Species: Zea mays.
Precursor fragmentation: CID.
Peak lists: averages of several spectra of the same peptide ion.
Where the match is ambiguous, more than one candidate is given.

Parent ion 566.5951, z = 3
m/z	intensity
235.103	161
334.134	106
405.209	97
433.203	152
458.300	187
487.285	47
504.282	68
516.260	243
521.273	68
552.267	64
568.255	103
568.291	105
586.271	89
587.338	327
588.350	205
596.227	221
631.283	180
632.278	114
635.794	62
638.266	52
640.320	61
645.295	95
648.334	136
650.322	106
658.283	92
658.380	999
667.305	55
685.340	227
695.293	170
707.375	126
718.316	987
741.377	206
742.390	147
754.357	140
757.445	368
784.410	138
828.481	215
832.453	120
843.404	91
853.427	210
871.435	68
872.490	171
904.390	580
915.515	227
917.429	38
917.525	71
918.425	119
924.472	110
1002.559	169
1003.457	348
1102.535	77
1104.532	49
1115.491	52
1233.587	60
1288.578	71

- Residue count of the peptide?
  Residue count: 14.

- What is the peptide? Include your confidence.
  FDFGEVVWSDGFHR (confident, 99%)

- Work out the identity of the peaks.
  516.260 = y4 | 631.283 = y5 | 718.316 = y6 | 904.390 = y7 | 1003.457 = y8 | 1102.535 = y9 | 1288.578 = y11 | 596.227 = b5 | 695.293 = b6 | 635.794 = y11-H2O^2+ | 235.103 = a2 | 667.305 = a6 | 334.134 = int. FGE | 433.203 = int. FGEV | 632.278 = y5 isotope

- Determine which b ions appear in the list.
  b5 and b6.